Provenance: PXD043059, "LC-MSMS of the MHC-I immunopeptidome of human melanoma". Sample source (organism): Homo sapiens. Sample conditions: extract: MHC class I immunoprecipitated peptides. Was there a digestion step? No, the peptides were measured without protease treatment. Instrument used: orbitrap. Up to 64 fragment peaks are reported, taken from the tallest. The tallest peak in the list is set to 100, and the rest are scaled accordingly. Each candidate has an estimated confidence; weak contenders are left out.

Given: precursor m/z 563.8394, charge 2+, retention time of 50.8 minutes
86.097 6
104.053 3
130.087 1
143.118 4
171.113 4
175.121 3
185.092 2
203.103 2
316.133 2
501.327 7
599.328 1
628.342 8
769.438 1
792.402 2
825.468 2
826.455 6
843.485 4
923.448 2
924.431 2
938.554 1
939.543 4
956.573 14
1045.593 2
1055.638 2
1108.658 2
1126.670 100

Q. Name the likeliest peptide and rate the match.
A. AVIGGIDGRLR (near certain)

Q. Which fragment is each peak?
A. 175.12 is y1 | 501.33 is y4 | 843.49 is y8 | 956.57 is y9 | 1055.64 is y10 | 171.11 is b2 | 599.33 is y5-NH3 | 769.44 is y7-NH3 | 825.47 is y8-H2O | 826.46 is y8-NH3 | 938.55 is y9-H2O | 939.54 is y9-NH3 | 143.12 is a2 | 1126.67 is precursor | 86.10 is immonium L/I

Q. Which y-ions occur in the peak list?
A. y1, y4, y8, y9 and y10.

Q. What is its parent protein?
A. E3 ubiquitin-protein ligase HERC2 (HERC2, O95714), residues 2208 to 2218.

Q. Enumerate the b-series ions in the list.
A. b2.